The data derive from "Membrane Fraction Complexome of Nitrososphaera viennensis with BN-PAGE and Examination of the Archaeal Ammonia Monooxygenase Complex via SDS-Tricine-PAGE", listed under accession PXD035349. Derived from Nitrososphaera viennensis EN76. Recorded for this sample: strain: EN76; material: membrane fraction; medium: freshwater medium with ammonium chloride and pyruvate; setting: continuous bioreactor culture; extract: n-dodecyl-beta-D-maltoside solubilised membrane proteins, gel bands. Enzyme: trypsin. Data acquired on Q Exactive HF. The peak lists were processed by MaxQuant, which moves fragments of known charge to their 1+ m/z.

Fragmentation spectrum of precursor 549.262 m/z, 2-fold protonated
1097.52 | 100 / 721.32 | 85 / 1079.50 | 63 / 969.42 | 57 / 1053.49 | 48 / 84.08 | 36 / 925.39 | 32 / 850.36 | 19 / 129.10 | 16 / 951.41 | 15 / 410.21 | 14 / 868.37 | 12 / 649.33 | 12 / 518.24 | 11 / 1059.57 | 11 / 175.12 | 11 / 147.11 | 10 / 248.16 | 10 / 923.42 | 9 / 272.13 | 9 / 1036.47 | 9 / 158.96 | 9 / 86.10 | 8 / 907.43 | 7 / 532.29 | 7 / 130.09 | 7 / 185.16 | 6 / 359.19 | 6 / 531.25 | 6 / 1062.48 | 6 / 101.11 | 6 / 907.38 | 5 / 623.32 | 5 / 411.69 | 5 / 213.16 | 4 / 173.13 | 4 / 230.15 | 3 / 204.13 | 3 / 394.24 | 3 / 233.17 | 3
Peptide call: VIAANVDETK with a calcium ion in place of two protons (+37.947 Da) (unlocalised), outside chance
Observed mass: 1096.509 Da
Annotated peaks:
imm. K-17 84.08
imm. L/I 86.10
imm. K 101.11
y1-18 129.10
y1-17 130.09
y1 147.11
a2 185.16
b2 213.16
y2-18 230.15
y2 248.16
y3-18 359.19
b7 721.32
b8 850.36
a9 923.42
b9 951.41
parent 1097.52